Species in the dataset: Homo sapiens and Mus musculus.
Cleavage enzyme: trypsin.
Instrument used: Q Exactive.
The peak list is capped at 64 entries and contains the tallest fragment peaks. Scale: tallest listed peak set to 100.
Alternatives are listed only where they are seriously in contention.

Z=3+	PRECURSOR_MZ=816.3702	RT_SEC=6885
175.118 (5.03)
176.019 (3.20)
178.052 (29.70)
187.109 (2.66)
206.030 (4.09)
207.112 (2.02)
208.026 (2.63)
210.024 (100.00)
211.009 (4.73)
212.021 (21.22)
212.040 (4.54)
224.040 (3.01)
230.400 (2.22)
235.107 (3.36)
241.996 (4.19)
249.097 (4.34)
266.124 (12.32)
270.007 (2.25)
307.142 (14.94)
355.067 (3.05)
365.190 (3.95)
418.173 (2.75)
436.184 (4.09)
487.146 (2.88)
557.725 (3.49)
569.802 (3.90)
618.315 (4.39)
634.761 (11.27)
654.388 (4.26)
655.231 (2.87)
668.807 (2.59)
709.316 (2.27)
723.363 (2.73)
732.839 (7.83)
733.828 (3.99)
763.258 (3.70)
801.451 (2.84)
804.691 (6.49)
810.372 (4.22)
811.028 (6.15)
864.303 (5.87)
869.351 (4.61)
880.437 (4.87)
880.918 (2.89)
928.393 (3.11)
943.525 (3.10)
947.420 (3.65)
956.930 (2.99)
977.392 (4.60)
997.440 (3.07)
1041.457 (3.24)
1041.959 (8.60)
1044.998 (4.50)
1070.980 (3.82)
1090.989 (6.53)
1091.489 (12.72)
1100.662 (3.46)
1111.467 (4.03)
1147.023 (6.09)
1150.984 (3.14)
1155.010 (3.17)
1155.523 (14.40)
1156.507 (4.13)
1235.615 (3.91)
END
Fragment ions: 307.142 is y2 | 1091.489 is y18++ isotope | 266.124 is b2 | 1041.959 is y17++ isotope | 732.839 is b12++ | 1090.989 is y18++ | 869.351 is y7 | 249.097 is b2-NH3 | 436.184 is y3 | 1111.467 is y9 | 365.190 is b3 | 947.420 is b16-H2O++ | 1041.457 is y17++ | 1155.010 is y19++ | 997.440 is b17-NH3++ | 418.173 is y3-H2O | 709.316 is y6
Peptide matches:
#1 HQVLNDRDEEVELC(+57.02)SSVEC(+57.02)K picked at isotope +1 (uncertain, 50%)
#2 HQVLN(+0.98)DRDEEVELC(+57.02)SSVEC(+57.02)K (uncertain, 40%)
Protein: Clustered mitochondria protein homolog (CLUH, O75153)
Protein's organism: Homo sapiens
Neutral mass: 2446.089 Da (M+1 peak)